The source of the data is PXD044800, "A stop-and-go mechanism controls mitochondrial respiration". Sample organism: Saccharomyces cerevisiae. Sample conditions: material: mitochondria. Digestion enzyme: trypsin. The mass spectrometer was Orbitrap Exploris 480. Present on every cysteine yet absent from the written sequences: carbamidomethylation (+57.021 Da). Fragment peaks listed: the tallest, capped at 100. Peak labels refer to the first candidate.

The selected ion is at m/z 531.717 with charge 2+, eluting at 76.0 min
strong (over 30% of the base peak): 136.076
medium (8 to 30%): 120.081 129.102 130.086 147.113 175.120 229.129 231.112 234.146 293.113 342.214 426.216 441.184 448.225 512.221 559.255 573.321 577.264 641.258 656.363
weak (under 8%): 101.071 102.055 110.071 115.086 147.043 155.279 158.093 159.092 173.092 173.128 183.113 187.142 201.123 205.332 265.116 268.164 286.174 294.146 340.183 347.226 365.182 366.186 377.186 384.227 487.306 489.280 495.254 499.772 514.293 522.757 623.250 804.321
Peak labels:
136.076 immonium Y
129.102 y1-H2O
120.081 immonium F
512.221 y4
641.258 y5
577.264 y5-CH4SO
231.112 a2
293.113 YE internal
147.113 y1
441.184 y3
130.086 y1-NH3
102.055 immonium E
294.146 y2
377.186 y3-CH4SO
623.250 y5-H2O
265.116 YE-CO internal
101.071 immonium Q
804.321 y6
Ranking: {"[Gln->pyro-Glu]-QFYEAM[Oxidation]M[Oxidation]K": 0.99}
Modifications: cyclisation to pyroglutamate on the N-terminus, oxidation on M6 and oxidation on M7
Elemental formula: C47H67N9O15S2
Share of listed intensity explained: 57%
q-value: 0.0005
Source protein: Holocytochrome-c1 synthase (CYT2, Q00873)